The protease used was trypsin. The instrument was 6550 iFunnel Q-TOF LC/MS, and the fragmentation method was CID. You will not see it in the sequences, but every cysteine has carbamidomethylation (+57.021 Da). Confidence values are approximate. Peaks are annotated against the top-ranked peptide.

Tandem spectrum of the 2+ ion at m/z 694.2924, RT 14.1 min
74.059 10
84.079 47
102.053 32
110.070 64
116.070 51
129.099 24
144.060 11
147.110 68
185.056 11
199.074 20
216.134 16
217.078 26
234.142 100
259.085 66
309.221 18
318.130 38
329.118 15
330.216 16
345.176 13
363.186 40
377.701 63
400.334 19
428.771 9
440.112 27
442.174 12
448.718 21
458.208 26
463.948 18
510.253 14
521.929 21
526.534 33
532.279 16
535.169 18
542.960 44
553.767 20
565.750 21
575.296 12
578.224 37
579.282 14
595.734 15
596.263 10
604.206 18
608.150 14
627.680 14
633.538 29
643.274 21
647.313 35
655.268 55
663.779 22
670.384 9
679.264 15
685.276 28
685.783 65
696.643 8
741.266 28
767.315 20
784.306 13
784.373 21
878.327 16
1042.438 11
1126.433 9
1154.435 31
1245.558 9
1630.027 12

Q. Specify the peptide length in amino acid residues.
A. Peptide length = 11 residues.

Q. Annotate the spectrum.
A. 74.059 -> immonium T; 110.070 -> immonium H; 116.070 -> a(1); 216.134 -> y(2)-H2O; 234.142 -> y(2); 318.130 -> a(3); 345.176 -> y(3)-H2O; 363.186 -> y(3); 510.253 -> y(4); 604.206 -> b(5); 647.313 -> y(5); 685.276 -> p-H2O++; 685.783 -> p-NH3++; 741.266 -> b(6); 784.373 -> y(6); 878.327 -> b(7); 1126.433 -> a(9); 1154.435 -> b(9)

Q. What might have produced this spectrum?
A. (ac)-TDSEEHHFESK
Confidence in the match: 0.99
Alternatives: nothing close

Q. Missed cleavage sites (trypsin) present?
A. Zero missed sites.